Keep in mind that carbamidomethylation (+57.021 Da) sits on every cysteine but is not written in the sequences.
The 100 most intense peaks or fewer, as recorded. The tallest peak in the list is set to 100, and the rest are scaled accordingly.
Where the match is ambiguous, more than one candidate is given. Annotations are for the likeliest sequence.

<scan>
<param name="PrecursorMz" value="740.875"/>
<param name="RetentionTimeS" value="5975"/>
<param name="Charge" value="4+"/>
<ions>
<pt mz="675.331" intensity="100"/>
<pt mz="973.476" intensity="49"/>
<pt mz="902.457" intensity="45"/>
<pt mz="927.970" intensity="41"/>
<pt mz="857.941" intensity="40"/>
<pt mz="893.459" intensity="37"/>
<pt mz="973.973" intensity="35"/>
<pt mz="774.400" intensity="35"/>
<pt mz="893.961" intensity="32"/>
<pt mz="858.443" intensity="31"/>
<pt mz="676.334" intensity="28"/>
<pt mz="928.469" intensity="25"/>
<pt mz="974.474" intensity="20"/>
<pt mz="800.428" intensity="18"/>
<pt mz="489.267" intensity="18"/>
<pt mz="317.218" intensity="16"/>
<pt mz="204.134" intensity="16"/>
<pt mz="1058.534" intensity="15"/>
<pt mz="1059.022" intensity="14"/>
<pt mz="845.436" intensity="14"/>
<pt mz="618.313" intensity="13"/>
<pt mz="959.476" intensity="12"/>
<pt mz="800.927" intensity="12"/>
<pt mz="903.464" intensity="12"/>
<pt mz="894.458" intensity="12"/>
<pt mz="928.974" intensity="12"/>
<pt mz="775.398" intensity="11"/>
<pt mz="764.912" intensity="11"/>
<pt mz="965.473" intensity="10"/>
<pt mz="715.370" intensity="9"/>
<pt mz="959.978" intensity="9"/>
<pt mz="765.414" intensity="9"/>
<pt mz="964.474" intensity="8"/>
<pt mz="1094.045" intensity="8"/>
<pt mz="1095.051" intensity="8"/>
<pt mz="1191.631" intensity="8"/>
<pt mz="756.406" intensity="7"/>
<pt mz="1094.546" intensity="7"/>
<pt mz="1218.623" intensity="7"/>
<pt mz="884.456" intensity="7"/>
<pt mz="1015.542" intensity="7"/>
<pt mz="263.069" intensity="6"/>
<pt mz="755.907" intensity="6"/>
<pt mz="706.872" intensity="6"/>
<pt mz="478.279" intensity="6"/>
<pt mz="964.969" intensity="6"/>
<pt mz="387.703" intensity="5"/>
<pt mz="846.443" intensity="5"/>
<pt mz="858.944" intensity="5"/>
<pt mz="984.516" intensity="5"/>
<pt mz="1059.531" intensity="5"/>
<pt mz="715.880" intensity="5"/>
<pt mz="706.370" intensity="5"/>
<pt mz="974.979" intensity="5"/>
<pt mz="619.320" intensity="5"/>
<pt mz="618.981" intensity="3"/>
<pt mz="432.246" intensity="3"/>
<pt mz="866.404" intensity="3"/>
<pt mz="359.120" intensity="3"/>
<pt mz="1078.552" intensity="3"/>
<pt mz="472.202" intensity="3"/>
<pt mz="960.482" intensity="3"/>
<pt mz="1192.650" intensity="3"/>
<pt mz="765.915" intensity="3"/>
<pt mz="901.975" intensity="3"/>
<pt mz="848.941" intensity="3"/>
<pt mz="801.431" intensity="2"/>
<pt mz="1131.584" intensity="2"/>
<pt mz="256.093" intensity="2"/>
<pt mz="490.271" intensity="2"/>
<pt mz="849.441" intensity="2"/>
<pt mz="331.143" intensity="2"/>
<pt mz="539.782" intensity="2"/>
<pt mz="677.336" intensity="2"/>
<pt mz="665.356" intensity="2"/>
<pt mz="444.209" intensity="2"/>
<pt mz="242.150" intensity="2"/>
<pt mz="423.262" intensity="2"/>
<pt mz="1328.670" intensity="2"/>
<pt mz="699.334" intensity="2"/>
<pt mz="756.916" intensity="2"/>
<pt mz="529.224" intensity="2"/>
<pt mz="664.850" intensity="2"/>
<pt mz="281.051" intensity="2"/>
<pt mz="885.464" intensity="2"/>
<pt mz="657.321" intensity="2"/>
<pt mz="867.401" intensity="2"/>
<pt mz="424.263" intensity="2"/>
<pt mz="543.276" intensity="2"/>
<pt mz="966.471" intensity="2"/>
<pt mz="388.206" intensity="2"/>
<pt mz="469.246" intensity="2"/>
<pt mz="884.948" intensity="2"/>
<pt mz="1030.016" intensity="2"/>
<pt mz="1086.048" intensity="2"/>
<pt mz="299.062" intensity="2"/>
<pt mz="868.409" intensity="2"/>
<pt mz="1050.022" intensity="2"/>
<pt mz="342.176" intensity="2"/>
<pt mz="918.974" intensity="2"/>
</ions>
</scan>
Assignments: 204.134 y2+ | 317.218 y3+ | 432.246 y4+ | 489.267 y5+ | 618.313 y6+ | 675.331 y7+ | 774.400 y8+ | 387.703 y8++ | 845.436 y9+ | 902.457 y10+ | 1015.542 y11+ | 478.279 b5+ | 866.404 b9+ | 965.473 b10+ | 1078.552 b11+ | 539.782 b11++ | 1191.631 b12+ | 664.850 b13++ | 715.370 b14++ | 764.912 b15++ | 800.428 b16++ | 857.941 b17++ | 893.459 b18++ | 973.476 b19++ | 1030.016 b20++ | 1058.534 b21++ | 1094.045 b22++ | 657.321 y7-H2O+ | 884.456 y10-H2O+ | 706.370 b14-H2O++ | 755.907 b15-H2O++ | 848.941 b17-H2O++ | 964.474 b19-H2O++ | 242.150 internal-LGA | 331.143 internal-CLG | 359.120 internal-GEGD | 388.206 y8++ isotope | 490.271 y5+ isotope | 619.320 y6+ isotope | 665.356 b13++ isotope | 676.334 y7+ isotope | 677.336 y7+ 2nd isotope | 706.872 b14-H2O++ isotope | 756.406 b15-H2O++ isotope | 765.414 b15++ isotope | 765.915 b15++ 2nd isotope | 775.398 y8+ isotope | 800.927 b16++ isotope | 801.431 b16++ 2nd isotope | 846.443 y9+ isotope | 849.441 b17-H2O++ isotope | 858.443 b17++ isotope | 858.944 b17++ 2nd isotope | 867.401 b9+ isotope | 868.409 b9+ 2nd isotope | 885.464 y10-H2O+ isotope | 893.961 b18++ isotope | 894.458 b18++ 2nd isotope | 903.464 y10+ isotope | 964.969 b19-H2O++ isotope | 966.471 b10+ isotope | 973.973 b19++ isotope | 974.474 b19++ 2nd isotope | 974.979 b19++ 3rd isotope | 1094.546 b22++ isotope | 1095.051 b22++ 2nd isotope
Peptide: GLLGHSDADVLLHTVADACLGAVGEGDIGK
ID confidence: firm
Calculated monoisotopic mass: 2959.4709 Da; Intensity explained: 81%; Taxon: Bacillus subtilis; Neutral mass: 2959.471 Da; Residues the ladder does not order: G1-H5, S6-D9, G29-K30

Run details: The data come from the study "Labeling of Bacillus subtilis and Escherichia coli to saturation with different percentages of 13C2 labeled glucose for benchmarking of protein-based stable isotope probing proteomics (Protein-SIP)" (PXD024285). Organisms in this study: Escherichia coli and Bacillus subtilis subsp. subtilis 6051-HGW. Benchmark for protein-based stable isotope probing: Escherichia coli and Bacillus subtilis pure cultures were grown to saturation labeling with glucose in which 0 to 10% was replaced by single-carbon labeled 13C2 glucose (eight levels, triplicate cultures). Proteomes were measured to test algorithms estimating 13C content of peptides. Conditions of this sample: strain: ATCC 6051; material: cells; medium: Bacillus minimal medium with glucose; treatment: glucose-2-13C labeling; dose: 0% 13C2 glucose (natural abundance). The proteins underwent trypsin digestion. Acquired on Q Exactive Plus with HCD.